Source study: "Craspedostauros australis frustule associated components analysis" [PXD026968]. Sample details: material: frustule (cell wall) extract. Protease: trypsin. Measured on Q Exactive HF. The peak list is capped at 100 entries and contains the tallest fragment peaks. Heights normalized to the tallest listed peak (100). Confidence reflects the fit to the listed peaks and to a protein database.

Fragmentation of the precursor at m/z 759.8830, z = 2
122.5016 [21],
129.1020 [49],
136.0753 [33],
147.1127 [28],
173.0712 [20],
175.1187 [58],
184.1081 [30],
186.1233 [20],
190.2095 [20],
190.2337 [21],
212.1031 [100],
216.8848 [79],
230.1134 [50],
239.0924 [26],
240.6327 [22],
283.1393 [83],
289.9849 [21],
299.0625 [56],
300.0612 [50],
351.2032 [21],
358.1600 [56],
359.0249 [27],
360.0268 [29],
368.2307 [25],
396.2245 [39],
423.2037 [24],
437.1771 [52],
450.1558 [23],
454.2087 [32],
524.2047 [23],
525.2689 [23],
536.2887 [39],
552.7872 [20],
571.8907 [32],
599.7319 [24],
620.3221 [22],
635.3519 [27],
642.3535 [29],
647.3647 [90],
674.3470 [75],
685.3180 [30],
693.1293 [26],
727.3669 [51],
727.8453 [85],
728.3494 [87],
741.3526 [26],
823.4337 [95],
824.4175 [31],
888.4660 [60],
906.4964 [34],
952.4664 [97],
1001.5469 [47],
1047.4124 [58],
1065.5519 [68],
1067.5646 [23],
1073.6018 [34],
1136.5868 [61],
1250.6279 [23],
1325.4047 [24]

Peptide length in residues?
The peptide is 14 residues long.

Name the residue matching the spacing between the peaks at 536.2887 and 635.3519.
Gap of 99.0632 observed, consistent with residue mass 99.0684 for valine (V).

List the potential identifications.
GNPNALESTVLTM(ox)R, probability 99%

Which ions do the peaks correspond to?
y1 175.1187
y3 423.2037
y4 536.2887
y5 635.3519
y7 823.4337
y8 952.4664
y9 1065.5519
y10 1136.5868
y11 1250.6279
y12^2 674.3470
b5 454.2087
y12-64^2 642.3535
b5-17 437.1771
internal PNA 283.1393
internal PNAL 396.2245